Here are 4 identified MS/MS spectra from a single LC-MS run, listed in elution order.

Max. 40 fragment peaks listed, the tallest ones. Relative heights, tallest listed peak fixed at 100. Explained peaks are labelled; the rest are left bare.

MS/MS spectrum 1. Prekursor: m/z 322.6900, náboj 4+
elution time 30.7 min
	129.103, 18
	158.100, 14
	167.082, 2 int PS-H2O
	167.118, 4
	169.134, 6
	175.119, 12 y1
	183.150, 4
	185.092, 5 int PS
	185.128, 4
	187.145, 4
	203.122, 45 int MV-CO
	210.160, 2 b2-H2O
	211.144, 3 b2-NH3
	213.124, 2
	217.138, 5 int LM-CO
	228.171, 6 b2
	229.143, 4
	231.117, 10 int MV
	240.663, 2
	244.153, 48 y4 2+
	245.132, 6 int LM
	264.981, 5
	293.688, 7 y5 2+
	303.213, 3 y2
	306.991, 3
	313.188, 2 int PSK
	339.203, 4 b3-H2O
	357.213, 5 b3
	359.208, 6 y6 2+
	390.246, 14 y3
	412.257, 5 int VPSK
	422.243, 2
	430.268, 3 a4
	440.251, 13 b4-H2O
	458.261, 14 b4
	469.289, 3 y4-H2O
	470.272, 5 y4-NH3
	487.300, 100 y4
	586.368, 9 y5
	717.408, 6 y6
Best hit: KVETLMVPSKR (90%)
Bond coverage: 9 of 10

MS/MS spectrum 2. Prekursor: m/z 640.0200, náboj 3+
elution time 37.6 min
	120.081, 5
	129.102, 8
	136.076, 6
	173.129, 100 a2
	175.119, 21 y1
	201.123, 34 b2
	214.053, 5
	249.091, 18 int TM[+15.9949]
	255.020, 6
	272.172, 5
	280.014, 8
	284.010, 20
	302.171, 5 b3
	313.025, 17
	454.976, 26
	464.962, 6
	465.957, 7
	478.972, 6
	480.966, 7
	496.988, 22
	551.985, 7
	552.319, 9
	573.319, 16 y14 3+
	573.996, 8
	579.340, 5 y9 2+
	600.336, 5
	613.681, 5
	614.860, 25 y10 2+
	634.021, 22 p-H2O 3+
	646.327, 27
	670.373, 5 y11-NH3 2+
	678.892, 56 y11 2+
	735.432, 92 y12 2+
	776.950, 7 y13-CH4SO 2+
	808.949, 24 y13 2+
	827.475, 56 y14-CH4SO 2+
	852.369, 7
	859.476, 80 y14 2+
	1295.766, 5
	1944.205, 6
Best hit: TVTM[+15.9949]LQAQLSLERQKR (90%)
Bond coverage: 7 of 15

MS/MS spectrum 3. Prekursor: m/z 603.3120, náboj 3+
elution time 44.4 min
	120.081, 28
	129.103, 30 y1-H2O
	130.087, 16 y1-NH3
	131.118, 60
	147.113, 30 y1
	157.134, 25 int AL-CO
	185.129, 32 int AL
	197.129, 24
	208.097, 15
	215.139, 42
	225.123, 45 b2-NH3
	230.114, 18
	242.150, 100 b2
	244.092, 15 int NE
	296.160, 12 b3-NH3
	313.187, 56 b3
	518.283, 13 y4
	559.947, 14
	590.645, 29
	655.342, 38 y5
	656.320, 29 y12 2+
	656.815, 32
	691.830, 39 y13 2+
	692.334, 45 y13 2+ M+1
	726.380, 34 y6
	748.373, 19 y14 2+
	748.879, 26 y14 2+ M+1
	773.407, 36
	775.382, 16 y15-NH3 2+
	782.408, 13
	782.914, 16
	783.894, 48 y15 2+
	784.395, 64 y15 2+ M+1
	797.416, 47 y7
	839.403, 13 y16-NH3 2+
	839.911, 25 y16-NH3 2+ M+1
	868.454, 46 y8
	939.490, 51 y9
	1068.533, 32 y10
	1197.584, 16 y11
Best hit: LQALANEQ[+0.9840]AAAAHELEK (98%)
Bond coverage: 13 of 16

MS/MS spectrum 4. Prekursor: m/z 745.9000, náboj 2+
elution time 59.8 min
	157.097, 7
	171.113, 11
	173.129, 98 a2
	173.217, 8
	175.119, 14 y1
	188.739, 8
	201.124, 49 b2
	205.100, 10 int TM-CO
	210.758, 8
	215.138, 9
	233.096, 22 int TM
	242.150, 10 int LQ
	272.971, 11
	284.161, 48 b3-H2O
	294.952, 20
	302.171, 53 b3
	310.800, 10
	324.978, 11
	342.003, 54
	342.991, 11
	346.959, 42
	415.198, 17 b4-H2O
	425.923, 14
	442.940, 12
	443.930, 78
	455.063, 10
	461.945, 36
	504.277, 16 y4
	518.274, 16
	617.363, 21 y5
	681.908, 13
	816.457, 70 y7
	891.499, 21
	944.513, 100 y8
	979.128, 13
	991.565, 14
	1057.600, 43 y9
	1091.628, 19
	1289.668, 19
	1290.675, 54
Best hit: TVTMLQAQLSLER selected as M+1 (90%)
Bond coverage: 8 of 12

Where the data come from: The analysed material came from Homo sapiens. Digestion protease: trypsin. Frag. method: HCD.